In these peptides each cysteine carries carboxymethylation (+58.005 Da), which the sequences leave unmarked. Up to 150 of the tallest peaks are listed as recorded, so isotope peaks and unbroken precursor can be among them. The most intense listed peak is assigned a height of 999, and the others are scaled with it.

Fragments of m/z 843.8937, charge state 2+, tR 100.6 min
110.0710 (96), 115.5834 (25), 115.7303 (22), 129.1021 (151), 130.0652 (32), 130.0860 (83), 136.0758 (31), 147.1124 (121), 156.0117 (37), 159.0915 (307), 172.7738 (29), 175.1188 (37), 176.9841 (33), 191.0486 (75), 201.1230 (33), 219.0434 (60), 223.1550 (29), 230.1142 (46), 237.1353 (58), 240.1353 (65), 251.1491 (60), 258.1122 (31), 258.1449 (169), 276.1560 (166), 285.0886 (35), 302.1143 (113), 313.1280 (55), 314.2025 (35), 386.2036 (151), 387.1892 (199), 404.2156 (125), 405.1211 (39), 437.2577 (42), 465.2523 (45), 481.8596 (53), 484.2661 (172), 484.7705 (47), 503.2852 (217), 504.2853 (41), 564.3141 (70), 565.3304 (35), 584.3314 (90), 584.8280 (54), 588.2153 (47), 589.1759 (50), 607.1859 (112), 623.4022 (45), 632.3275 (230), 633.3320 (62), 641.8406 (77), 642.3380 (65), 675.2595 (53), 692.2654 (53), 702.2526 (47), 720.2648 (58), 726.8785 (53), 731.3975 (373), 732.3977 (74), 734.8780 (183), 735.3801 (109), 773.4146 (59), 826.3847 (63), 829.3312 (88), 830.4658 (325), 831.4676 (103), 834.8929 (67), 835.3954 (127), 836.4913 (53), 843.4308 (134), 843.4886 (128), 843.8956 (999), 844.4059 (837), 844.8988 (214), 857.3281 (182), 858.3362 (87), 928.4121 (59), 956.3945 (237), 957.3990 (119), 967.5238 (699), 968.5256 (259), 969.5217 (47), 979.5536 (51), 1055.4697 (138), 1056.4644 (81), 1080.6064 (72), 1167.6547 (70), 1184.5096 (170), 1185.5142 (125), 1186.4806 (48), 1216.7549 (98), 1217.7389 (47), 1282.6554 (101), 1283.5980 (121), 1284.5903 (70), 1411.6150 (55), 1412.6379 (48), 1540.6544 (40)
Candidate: GCWDSIHVVEVQEK
How sure: near certain, 99%
Modifications: only the fixed ones; Formula: C73H111N19O25S; Calculated mass: 1685.7719 Da; Mass error: +0.5 ppm; Bond coverage: 12 of 13; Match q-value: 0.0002; Organism: Homo sapiens; Neutral mass: 1685.773 Da; Order taken from the database: G1-C2
Annotated peaks:
ion	m/z
prec++	843.8956
y8	967.5238
y6	731.3975
y7	830.4658
immonium W	159.0915
y8 13C	968.5256
b8	956.3945
y5	632.3275
y4	503.2852
y3-NH3	387.1892
y12++	734.8780
b7	857.3281
y8++	484.2661
b10	1184.5096
y2-H2O	258.1449
y2	276.1560
y1-H2O	129.1021
y3-H2O	386.2036
b9	1055.4697
prec-NH3++	835.3954
y3	404.2156
b10 13C	1185.5142
y1	147.1124
b11	1283.5980
b8 13C	957.3990
internal WD	302.1143
b5	607.1859
y12++ 13C	735.3801
y7 13C	831.4676
y11	1282.6554
immonium H	110.0710
y10++	584.3314
a7	829.3312
b7 13C	858.3362
y1-NH3	130.0860
b9 13C	1056.4644
y11++	641.8406
a2	191.0486
y6 13C	732.3977
y9	1080.6064
b11 13C	1284.5903
y10	1167.6547
prec-H2O++	834.8929
y11++ 13C	642.3380
y5 13C	633.3320
internal IH	251.1491
b2	219.0434
b6	720.2648
internal HV	237.1353
b12	1411.6150
y10++ 13C	584.8280
b5-H2O	589.1759
y8++ 13C	484.7705
b6-H2O	702.2526
y8 13C2	969.5217
y4 13C	504.2853
b13	1540.6544
b3	405.1211
internal SI	201.1230
internal IH-CO	223.1550

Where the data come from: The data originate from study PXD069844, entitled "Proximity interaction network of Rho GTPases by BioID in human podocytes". organism=Homo sapiens. Recorded for this sample: material: immortalized podocytes, streptavidin pulldown; treatment: BioID bait Rac1; genotype: wild type. The digestion used trypsin. Acquired on Orbitrap Fusion.